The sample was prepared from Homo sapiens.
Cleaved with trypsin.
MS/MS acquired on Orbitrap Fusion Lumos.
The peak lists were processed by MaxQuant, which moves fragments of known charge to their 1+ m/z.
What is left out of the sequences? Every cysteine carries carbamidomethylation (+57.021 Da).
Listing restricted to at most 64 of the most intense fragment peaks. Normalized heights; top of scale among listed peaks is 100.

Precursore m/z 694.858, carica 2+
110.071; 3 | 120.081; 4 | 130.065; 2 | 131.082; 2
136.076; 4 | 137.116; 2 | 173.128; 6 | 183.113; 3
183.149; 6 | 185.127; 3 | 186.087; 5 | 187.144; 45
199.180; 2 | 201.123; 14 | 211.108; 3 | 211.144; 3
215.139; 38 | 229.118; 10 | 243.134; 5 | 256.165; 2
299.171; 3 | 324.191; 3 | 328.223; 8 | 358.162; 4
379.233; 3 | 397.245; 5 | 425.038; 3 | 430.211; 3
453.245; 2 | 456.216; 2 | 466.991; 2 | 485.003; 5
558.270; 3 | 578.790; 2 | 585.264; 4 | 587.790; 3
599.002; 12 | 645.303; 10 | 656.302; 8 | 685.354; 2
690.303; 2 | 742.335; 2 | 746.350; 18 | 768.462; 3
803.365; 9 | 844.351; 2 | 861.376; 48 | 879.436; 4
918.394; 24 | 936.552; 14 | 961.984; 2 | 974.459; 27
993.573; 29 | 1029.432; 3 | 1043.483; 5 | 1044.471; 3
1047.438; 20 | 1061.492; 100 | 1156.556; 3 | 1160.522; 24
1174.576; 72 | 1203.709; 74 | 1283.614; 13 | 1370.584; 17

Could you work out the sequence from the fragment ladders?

Neutral mass 1387.701 Da (precursor m/z 694.858, 2+).

Here is the y series, read from the C-terminus and starting from water plus a proton (19.018):
y1 185.127: +166.109 = R(+10.01)
y2 299.171: +114.044 = N
y3 430.211: +131.040 = M
y4 558.270: +128.059 = Q
y5 645.303: +87.033 = S
y6 746.350: +101.047 = T
y7 861.376: +115.026 = D
y8 974.459: +113.083 = L/I
y9 1061.492: +87.033 = S
y10 1174.576: +113.084 = L/I
From the last y ion up to MH+: 214.13 = a gap that fits L/I + T (order open)

b series, read from the N-terminus, starting from a proton (1.007):
b2 215.139: +214.132 = a gap that fits L/I + T (order open)
b3 328.223: +113.084 = L/I

Result: {214.132}LSLDTSQMNR[Label:13C(6)15N(4)], incomplete where a mass is shown. L = Leu or Ile.

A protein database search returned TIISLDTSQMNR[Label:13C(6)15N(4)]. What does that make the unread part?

Gap 214.132 -> TI (214.132)
The whole peptide comes to 1387.700 Da, against 1387.701 measured.

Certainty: near certain
Interpreted peaks:
185.127 → y1
299.171 → y2
430.211 → y3
558.270 → y4
645.303 → y5
746.350 → y6
861.376 → y7
974.459 → y8
1061.492 → y9
1174.576 → y10
587.790 → y10++
215.139 → b2
328.223 → b3
844.351 → y7-NH3
1043.483 → y9-H2O
1044.471 → y9-NH3
1156.556 → y10-H2O
578.790 → y10-H2O++
397.245 → b4-H2O
187.144 → a2
173.128 → IS-CO internal
183.113 → IS-H2O internal
201.123 → IS internal
229.118 → LD internal